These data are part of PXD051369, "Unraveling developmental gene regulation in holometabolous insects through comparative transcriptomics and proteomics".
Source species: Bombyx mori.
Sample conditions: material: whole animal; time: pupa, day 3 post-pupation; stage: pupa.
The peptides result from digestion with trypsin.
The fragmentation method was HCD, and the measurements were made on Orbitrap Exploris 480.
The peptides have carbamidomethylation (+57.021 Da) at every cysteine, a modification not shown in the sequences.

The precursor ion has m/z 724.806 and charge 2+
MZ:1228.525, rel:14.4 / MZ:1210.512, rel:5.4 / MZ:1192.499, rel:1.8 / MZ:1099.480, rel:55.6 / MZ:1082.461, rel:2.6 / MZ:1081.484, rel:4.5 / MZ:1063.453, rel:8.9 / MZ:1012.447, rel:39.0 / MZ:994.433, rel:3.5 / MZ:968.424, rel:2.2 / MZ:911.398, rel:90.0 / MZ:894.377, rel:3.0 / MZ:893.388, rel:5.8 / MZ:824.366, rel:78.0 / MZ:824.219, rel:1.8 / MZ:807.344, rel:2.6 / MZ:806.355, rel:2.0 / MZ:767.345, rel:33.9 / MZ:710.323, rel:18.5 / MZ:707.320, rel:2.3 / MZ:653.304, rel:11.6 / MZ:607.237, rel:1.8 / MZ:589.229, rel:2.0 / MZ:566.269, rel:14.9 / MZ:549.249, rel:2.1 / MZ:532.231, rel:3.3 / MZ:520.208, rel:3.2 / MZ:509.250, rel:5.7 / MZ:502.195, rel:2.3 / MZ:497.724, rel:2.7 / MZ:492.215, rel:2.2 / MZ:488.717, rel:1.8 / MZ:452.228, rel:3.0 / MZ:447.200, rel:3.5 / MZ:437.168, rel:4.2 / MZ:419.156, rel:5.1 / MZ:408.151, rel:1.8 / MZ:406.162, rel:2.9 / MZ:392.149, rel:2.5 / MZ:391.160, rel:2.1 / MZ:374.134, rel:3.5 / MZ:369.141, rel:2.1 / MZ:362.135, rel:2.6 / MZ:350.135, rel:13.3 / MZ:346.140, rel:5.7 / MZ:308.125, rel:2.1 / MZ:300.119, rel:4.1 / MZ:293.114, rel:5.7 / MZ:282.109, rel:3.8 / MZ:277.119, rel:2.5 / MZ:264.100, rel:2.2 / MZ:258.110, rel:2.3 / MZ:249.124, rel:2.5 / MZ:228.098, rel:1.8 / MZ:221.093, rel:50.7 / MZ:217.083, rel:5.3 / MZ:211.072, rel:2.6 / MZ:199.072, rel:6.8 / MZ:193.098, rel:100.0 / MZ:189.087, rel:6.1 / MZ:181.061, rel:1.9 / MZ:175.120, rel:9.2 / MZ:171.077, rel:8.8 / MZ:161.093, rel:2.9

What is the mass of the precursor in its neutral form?
1447.597 Da, calculated as (m/z − 1.00728) × 2.

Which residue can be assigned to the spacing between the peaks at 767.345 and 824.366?
A residue mass of 57.021, that of glycine (G), matches the observed gap of 57.021.

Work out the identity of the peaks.
* 193.10 = a2
* 911.40 = y11
* 824.37 = y10
* 1099.48 = y13
* 221.09 = b2
* 1012.45 = y12
* 767.35 = y9
* 710.32 = y8
* 566.27 = y6
* 1228.53 = y14
* 350.14 = b3
* 653.30 = y7
* 175.12 = y1
* 171.08 = int(ST-H2O)
* 199.07 = int(ES-H2O)
* 189.09 = int(ST)
* 893.39 = y11-H2O
* 509.25 = y5
* 293.11 = int(YE)
* 1210.51 = y14-H2O
* 217.08 = int(ES)
* 419.16 = b4-H2O
* 437.17 = b4
* 447.20 = y11-H2O(2+)
* 994.43 = y12-H2O
* 520.21 = b5-H2O
* 452.23 = y4
* 894.38 = y11-NH3
* 161.09 = int(ST-CO)
* 497.72 = y12-H2O(2+)
* 1082.46 = y13-NH3
* 807.34 = y10-NH3
* 806.36 = y10-H2O
* 607.24 = b6-H2O

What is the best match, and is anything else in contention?
GYESTSGGGSGGGGYR
Certainty: 99%

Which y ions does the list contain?
y1, y4, y5, y6, y7, y8, y9, y10, y11, y12, y13 and y14.

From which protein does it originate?
SAFB-like transcription modulator (A0A8R2LV84), residues 539 to 554; the same sequence is also encoded elsewhere (other genes: 1).

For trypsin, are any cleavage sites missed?
No.